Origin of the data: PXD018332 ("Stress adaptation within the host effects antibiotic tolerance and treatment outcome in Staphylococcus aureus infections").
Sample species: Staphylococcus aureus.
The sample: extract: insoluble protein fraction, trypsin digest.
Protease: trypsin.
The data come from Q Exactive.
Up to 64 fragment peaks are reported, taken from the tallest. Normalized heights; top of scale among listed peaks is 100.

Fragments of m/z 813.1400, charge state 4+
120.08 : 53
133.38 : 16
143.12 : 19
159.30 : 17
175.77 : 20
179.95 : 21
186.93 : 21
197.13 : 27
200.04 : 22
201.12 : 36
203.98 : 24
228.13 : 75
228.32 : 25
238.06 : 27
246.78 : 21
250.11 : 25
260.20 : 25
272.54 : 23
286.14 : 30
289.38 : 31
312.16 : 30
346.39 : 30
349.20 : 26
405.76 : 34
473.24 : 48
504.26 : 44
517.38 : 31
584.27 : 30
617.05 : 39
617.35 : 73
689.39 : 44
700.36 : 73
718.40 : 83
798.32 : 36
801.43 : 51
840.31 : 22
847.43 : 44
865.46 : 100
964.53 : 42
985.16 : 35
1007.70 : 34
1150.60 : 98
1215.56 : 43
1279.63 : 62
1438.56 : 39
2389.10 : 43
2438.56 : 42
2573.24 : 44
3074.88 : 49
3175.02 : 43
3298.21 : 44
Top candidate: VQPEFVFNTTDESFESLEGEVFTIEDIK, 90%
Modifications: none | Calculated monoisotopic mass: 3248.5289 Da | Mass error: +0.6 ppm | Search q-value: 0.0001 | Source protein: D-alanine--D-alanyl carrier protein ligase (dltA, P0C397) | Residues: 94-121 | Neutral mass: 3248.531 Da | Residues whose order the peaks leave open: V1-Q2, P3-V6, N8-L17, G19-E20, E25-D26, I27-K28
Peaks accounted for: y2 = 260.20 | y4 = 504.26 | y5 = 617.35 | y6 = 718.40 | y7 = 865.46 | y8 = 964.53 | y10 = 1150.60 | y11 = 1279.63 | b2 = 228.13 | b6 = 700.36 | b7 = 847.43 | b5-NH3 = 584.27 | int. GEV = 286.14 | int. PEFV = 473.24 | immonium F = 120.08